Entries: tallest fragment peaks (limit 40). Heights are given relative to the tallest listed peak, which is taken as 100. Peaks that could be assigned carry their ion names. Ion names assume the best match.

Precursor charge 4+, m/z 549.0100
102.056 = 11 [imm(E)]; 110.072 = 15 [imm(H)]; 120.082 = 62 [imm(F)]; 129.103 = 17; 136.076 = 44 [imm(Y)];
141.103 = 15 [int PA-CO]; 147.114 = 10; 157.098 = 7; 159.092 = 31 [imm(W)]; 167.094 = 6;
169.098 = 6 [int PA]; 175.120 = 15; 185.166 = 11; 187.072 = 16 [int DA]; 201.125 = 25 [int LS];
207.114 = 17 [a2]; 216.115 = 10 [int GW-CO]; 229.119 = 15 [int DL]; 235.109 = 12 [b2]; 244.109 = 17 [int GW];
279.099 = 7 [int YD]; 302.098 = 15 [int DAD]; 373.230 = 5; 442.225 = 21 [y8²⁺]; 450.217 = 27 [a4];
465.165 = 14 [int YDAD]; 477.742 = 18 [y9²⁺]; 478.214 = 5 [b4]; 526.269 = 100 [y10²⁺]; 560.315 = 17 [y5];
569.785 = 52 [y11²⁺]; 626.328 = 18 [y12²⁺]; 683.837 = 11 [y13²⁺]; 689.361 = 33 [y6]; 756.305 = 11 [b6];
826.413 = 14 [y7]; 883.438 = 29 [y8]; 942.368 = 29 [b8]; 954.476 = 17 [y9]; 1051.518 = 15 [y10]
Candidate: FSGWYDADLSPAGHEEAKRG, 99%
PTMs: none
Molecular formula: C97H137N27O32
Monoisotopic mass: 2191.9923 Da
Error: +8.5 ppm
Backbone bonds with an ion: 12 of 19
Protein: Phosphoglycerate mutase 1 (PGAM1, P18669)
Position in protein: 22-41
Organism: Homo sapiens
Observed mass: 2192.011 Da
Order not fixed by the main ion series: F1-S2, G3-W4, Y5-D6, E16-G20

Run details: Material from Homo sapiens was analysed. Tissue lysates mixed with a heavy-labelled super-SILAC cell line mix, digested, mostly fractionated (e.g. into several fractions per sample) or run single-shot; LC-MS/MS on a Q Exactive. The sample: material: cell line. The peptide ions were fragmented by HCD.